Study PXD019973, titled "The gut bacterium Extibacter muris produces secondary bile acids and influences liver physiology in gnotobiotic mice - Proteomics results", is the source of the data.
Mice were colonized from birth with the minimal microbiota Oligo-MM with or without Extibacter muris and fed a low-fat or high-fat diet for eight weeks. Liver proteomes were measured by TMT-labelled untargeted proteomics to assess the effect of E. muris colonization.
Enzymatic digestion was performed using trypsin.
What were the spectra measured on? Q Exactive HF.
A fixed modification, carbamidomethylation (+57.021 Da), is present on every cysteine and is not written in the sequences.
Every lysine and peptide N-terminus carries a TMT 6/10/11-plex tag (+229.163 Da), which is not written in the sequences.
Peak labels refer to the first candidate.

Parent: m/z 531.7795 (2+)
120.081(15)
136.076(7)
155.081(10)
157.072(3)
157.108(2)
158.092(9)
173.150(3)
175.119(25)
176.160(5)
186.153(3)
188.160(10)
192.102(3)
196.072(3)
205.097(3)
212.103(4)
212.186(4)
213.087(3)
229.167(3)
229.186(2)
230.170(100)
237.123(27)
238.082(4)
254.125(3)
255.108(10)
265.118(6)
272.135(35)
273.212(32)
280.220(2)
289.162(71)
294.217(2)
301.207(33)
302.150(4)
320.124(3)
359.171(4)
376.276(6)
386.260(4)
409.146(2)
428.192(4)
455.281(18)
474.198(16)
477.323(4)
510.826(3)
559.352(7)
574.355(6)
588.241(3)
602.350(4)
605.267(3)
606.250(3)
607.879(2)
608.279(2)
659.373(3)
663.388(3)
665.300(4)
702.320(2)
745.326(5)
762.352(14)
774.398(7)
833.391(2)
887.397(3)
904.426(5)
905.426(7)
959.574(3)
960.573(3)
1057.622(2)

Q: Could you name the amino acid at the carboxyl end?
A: R, arginine.

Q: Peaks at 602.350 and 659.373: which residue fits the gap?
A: Gap 57.023: glycine (G), residue mass 57.021.

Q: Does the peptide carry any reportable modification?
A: No, nothing to report.

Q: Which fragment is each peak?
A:
imm F	120.081
internal-PG	155.081
y1-18	157.108
y1-17	158.092
y1	175.119
internal-GF	205.097
intact tag	230.170
y2-17	272.135
a1	273.212
y2	289.162
b1	301.207
internal-PGF	302.150
internal-FGD	320.124
internal-PGFG	359.171
b3	455.281
internal-PGFGD	474.198
a4	574.355
internal-PGFGDN	588.241
b4	602.350
y5	608.279
b5	659.373
y6	665.300
y7-17	745.326
y7	762.352
b6	774.398

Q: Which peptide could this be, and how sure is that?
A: APGFGDNR (prob. 99%)

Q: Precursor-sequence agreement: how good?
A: m/z calculated: 531.7801. Resulting error: -1.2 ppm.